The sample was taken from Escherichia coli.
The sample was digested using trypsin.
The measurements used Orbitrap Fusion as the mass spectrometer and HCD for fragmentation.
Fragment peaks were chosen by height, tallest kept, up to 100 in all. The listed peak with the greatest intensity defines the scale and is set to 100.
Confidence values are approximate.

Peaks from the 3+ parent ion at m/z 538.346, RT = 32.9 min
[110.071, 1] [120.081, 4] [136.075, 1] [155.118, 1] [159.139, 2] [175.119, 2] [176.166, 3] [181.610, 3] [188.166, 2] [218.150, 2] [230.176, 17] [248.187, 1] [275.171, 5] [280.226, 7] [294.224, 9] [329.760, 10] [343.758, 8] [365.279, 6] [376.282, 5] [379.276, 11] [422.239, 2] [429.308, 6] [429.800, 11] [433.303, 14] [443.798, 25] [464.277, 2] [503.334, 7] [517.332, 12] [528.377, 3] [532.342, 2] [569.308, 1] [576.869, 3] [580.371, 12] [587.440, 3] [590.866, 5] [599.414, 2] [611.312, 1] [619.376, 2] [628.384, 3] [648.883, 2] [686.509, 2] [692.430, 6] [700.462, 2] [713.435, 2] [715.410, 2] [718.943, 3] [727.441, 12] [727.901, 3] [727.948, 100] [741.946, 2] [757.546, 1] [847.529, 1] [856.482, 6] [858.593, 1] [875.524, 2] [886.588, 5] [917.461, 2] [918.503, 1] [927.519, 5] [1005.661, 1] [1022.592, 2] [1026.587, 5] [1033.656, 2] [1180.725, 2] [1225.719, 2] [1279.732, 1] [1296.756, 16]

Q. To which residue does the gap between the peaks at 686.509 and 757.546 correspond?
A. The peaks are 71.037 apart, matching alanine (A) with residue mass 71.037.

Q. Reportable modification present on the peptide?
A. Yes, as follows: a TMT 6/10/11-plex tag on the N-terminus, a TMT 6/10/11-plex tag on K1 and a TMT 6/10/11-plex tag on K8.

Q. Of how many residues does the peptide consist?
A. 8 amino acid residues.

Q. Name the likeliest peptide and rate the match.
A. (tmt)-K(tmt)VAEFFGK(tmt)
Probability correct: 99%
Lower-ranked matches: n/a

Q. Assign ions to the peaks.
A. y1 (376.282) | y2 (433.303) | y3 (580.371) | y4 (727.441) | y5 (856.482) | y6 (927.519) | y7 (1026.587) | b1 (587.440) | b1 2+ (294.224) | b2 (686.509) | b2 2+ (343.758) | b3 (757.546) | b3 2+ (379.276) | b4 (886.588) | b4 2+ (443.798) | b5 (1033.656) | b5 2+ (517.332) | b6 (1180.725) | b6 2+ (590.866) | b7 2+ (619.376) | a4 (858.593) | a5 (1005.661) | precursor-H2O 3+ (532.342) | immonium F (120.081)

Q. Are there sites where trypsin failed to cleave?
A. 1, located after K1.